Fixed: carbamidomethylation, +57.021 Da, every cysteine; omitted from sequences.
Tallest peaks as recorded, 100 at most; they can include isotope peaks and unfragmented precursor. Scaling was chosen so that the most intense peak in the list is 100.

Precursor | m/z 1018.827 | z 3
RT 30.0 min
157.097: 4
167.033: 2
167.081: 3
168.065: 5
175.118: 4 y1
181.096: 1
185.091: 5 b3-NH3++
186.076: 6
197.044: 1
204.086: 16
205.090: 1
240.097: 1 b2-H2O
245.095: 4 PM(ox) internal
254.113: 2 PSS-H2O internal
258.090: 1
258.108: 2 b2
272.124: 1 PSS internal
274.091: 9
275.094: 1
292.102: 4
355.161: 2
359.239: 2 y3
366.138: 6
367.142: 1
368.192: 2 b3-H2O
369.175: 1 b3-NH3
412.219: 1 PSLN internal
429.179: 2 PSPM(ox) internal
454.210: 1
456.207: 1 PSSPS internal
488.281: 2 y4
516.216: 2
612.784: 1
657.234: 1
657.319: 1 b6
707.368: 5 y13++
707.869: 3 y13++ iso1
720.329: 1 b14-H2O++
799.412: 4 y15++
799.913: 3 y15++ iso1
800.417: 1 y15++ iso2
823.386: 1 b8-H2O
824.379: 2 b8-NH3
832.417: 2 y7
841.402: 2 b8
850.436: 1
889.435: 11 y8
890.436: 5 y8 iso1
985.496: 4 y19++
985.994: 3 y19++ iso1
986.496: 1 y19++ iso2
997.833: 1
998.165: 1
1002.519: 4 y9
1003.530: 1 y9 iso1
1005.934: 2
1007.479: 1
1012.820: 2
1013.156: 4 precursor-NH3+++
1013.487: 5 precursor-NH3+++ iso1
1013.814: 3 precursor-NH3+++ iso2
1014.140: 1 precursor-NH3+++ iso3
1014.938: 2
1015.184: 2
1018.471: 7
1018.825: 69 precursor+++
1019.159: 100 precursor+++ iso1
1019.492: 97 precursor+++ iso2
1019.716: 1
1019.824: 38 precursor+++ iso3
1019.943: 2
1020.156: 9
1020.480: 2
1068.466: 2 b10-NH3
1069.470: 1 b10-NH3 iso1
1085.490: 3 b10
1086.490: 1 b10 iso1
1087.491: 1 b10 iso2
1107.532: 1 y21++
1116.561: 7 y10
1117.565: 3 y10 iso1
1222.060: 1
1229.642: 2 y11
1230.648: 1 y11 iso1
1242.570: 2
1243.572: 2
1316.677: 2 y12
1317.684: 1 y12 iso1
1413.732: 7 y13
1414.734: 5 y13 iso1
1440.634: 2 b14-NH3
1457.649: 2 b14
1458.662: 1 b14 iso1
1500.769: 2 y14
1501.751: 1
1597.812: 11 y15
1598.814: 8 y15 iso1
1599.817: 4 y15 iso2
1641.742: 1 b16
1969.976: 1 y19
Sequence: QEKPSSPSPM(ox)PSSTPSPSLNLGNTEEAIR
Confidence: almost certain
Modifications: oxidation on M10
Calculated mass: 3053.4612 Da
Backbone bonds with an ion: 16 of 28
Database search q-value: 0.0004
Neutral mass: 3053.459 Da

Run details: The enzyme used for digestion was trypsin. The fragmentation method was HCD.